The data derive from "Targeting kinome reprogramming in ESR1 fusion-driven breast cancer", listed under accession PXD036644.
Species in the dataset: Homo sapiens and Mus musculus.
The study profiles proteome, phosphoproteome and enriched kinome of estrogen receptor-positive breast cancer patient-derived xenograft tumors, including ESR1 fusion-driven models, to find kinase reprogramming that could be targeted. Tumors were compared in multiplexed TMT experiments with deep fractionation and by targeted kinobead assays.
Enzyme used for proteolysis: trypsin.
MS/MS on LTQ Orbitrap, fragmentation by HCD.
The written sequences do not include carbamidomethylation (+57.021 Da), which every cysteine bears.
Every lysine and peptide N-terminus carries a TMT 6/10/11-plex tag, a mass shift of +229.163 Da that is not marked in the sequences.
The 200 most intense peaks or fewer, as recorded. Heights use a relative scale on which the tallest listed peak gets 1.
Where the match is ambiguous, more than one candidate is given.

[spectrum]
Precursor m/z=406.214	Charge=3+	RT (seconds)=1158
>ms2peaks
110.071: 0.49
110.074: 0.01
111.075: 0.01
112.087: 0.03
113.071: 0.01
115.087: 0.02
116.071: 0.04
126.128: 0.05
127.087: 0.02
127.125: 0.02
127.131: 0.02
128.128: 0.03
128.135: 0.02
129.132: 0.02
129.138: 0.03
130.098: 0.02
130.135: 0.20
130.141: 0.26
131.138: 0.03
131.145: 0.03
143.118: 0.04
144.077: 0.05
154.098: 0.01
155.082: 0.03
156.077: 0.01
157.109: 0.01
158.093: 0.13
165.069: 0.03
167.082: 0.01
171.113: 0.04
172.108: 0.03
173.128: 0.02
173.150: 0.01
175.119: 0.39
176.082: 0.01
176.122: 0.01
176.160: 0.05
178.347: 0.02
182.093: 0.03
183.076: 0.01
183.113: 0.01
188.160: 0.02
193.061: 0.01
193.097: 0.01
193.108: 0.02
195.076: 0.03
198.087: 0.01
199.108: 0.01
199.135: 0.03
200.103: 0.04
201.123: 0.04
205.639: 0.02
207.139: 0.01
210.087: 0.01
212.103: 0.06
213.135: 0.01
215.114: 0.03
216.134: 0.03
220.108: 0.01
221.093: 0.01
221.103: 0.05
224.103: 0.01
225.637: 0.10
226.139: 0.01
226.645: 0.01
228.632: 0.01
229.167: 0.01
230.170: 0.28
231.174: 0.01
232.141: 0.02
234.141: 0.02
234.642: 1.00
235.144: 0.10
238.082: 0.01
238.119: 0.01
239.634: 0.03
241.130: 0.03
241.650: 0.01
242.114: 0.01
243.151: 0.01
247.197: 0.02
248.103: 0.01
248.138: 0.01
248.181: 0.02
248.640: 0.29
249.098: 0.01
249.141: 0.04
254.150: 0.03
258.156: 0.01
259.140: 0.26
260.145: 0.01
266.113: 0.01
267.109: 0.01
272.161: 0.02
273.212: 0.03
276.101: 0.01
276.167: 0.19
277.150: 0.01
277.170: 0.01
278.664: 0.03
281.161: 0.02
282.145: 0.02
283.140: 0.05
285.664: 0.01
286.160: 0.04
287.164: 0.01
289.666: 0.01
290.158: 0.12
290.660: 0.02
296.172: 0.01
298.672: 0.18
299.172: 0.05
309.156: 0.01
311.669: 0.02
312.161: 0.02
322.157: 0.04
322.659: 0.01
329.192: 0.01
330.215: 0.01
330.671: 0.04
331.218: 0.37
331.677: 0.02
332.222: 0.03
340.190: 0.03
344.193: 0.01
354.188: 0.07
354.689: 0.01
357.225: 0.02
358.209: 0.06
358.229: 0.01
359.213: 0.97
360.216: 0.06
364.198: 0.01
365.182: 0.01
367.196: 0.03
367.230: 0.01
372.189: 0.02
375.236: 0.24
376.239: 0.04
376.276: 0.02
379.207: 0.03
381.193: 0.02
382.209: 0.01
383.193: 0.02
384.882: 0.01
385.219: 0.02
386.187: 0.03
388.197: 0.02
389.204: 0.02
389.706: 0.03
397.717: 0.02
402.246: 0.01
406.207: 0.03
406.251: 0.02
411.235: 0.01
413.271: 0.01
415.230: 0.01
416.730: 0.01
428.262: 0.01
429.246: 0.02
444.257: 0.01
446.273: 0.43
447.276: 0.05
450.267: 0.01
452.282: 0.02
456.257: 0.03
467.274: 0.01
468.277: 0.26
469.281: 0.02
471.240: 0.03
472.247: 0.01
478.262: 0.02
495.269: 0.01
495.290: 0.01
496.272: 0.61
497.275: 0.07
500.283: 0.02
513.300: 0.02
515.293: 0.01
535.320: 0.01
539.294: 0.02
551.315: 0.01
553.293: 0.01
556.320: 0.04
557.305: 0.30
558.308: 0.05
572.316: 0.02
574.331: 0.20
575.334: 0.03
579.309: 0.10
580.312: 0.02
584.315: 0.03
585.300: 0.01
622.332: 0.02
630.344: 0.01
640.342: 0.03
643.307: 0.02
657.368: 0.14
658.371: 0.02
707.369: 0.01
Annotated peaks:
- 175.119: y1 +R
- 276.167: y2 +T
- 375.236: y3 +V
- 446.273: y4 +A
- 574.331: y5 +Q
- 359.213: b1 +E
- 496.272: b2 +H
- 248.640: b2++
- 643.307: b3 +M(ox)
- 322.157: b3++
- 386.187: b4++ +Q
- 471.240: b6++ +AV
- 157.109: y1-H2O
- 158.093: y1-NH3
- 258.156: y2-H2O
- 259.140: y2-NH3
- 357.225: y3-H2O
- 358.209: y3-NH3
- 428.262: y4-H2O
- 429.246: y4-NH3
- 556.320: y5-H2O
- 557.305: y5-NH3
- 278.664: y5-H2O++
- 657.368: y6-CH4SO
- 478.262: b2-H2O
- 239.634: b2-H2O++
- 579.309: b3-CH4SO
- 707.369: b4-CH4SO
- 331.218: a1
- 468.277: a2
- 384.882: precursor-CH4SO+++
- 143.118: int(AV-CO)
- 171.113: int(AV)
- 172.108: int(QA-CO)
- 173.128: int(VT-CO)
- 183.113: int(VT-H2O)
- 200.103: int(QA)
- 201.123: int(VT)
- 254.150: int(AVT-H2O)
- 272.161: int(AVT)
- 276.101: int(M(ox)Q)
- 299.172: int(QAV)
- 110.071: imm(H)
- 112.087: imm(R-NH3)
- 230.170: whole tag
- 126.128: tag reporter
- 127.125: tag reporter
- 127.131: tag reporter
- 128.128: tag reporter
- 128.135: tag reporter
- 129.132: tag reporter
- 129.138: tag reporter
- 130.135: tag reporter
- 130.141: tag reporter
- 131.138: tag reporter
- 131.145: tag reporter
- 111.075: imm(H) M+1
- 176.122: y1 M+1
- 231.174: whole tag M+1
- 249.141: b2++ M+1
- 260.145: y2-NH3 M+1
- 277.170: y2 M+1
- 322.659: b3++ M+1
- 332.222: a1 M+1
- 358.229: y3-H2O M+1
- 360.216: b1 M+1
- 376.239: y3 M+1
- 385.219: precursor-CH4SO+++ M+1
- 447.276: y4 M+1
- 469.281: a2 M+1
- 497.275: b2 M+1
- 558.308: y5-NH3 M+1
- 575.334: y5 M+1
- 580.312: b3-CH4SO M+1
- 658.371: y6-CH4SO M+1
Peptide: EHM(ox)QAVTR [very strong]
Modifications: oxidation on M3
Backbone bonds with an ion: 7 of 7
Protein: V-type proton ATPase subunit B, kidney isoform (ATP6V1B1, P15313)
Residues: 24-31
Species: Homo sapiens
Measured neutral mass: 1215.620 Da